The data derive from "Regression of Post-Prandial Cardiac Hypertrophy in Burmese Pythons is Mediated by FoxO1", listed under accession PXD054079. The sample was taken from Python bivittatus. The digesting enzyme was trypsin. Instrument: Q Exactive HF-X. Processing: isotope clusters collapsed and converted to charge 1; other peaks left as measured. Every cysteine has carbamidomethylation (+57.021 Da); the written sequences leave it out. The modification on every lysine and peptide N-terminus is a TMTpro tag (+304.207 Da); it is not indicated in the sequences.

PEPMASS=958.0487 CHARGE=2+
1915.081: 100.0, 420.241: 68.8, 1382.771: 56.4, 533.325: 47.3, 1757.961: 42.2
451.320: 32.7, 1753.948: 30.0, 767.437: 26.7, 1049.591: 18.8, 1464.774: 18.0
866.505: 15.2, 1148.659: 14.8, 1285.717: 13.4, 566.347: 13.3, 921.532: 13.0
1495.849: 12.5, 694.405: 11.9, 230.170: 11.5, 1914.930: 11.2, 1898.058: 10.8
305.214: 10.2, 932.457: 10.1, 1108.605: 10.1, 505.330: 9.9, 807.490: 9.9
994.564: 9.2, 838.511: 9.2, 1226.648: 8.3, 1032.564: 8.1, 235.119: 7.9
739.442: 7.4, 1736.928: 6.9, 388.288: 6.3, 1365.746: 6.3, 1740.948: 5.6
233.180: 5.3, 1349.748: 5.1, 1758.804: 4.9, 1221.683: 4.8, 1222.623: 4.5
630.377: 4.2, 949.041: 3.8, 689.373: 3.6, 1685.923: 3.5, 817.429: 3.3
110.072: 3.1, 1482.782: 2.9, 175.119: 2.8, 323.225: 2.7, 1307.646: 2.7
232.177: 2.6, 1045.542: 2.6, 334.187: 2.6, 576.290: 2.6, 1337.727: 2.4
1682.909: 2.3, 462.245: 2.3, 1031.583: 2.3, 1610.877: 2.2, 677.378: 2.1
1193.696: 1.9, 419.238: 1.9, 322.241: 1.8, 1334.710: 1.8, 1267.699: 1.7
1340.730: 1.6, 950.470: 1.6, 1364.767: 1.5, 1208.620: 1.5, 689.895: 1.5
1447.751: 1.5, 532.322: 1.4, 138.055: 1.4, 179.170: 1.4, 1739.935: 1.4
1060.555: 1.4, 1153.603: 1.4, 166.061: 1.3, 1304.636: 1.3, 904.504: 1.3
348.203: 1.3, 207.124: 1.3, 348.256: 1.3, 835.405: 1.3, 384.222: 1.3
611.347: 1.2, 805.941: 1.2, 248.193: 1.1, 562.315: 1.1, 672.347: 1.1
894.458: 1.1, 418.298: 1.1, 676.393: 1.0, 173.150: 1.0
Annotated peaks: 1915.081: precursor, 420.241: b_1, 1382.771: y_9, 533.325: b_2, 451.320: y_1, 767.437: b_4, 1049.591: y_6, 1464.774: b_10, 866.505: b_5, 1148.659: y_7, 1285.717: y_8, 566.347: y_2, 921.532: y_5, 1495.849: y_10, 694.405: y_3, 305.214: whole tag, 1108.605: b_7, 505.330: a_2, 807.490: y_4, 994.564: b_6, 838.511: a_5, 1032.564: y_6-NH3, 235.119: int(PH), 739.442: a_4, 1365.746: y_9-NH3, 1349.748: b_9, 1221.683: b_8, 630.377: b_3, 949.041: precursor-H2O²⁺, 689.373: int(PHVQNL), 110.072: immonium H, 334.187: int(PHV), 576.290: int(PHVQN), 462.245: int(PHVQ), 1031.583: y_6-H2O, 677.378: y_3-NH3, 1193.696: a_8, 1267.699: y_8-H2O, 1364.767: y_9-H2O, 1447.751: b_10-NH3, 904.504: y_5-NH3, 348.203: int(IPH), 207.124: int(PH-CO), 611.347: b_8²⁺, 676.393: y_3-H2O
Proposed peptide: DIPHVQNLQDK, 99%
Molecular formula: C72[13C]14H141N19[15N]4O25
Precursor error: +0.4 ppm
Share of listed intensity explained: 73%
Protein match: Apolipoprotein B-100 (APOB, A0A9F3QUS3)
Residues: 1225-1235
Species: Python bivittatus
Neutral mass: 1914.083 Da